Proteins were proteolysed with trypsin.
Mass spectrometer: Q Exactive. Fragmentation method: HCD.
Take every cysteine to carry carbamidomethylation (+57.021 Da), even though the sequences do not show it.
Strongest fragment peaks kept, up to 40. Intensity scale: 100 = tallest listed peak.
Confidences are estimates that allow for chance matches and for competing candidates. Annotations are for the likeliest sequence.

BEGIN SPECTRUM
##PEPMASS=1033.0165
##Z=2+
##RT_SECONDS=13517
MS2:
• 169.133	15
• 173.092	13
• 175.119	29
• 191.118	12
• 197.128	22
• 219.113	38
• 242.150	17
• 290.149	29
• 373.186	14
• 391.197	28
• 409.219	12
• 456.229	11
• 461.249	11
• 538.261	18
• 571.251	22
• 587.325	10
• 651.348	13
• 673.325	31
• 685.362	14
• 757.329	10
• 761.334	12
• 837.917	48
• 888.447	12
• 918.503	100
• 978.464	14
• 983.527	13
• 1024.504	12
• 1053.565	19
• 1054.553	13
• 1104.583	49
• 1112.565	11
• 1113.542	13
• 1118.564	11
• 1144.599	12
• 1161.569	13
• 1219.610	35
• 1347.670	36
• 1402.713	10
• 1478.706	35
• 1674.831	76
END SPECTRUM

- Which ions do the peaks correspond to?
  y1 +R 175.119
y3 +AY 409.219
y4 +E 538.261
y5 +I 651.348
y8 +PGL 918.503
y9 +W 1104.583
y10 +D 1219.610
y11 +Q 1347.670
y12 +M 1478.706
y14 +PV 1674.831
y14 2+ 837.917
y15 2+ +T 888.447
b2 +FA 219.113
b3 +A 290.149
b4 +T 391.197
b4-H2O 373.186
a2 191.118
prec-NH3 2+ 1024.504
internal PV-CO 169.133
internal AT 173.092
internal PV 197.128
internal PVMQ 456.229
internal PVMQD 571.251
internal PVMQDW 757.329

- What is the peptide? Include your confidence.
  FAATPVMQDWPGLIEAYR
Certainty: 99%

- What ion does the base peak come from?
  The annotation at m/z 918.503 is y8, which stands for the last 8 residues (PGLIEAYR), charge 1+.

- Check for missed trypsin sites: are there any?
  Zero.

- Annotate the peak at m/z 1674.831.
  m/z 1674.831 is assigned as y14, that is, the last 14 residues (PVMQDWPGLIEAYR), charge 1+.

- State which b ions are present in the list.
  b2, b3 and b4.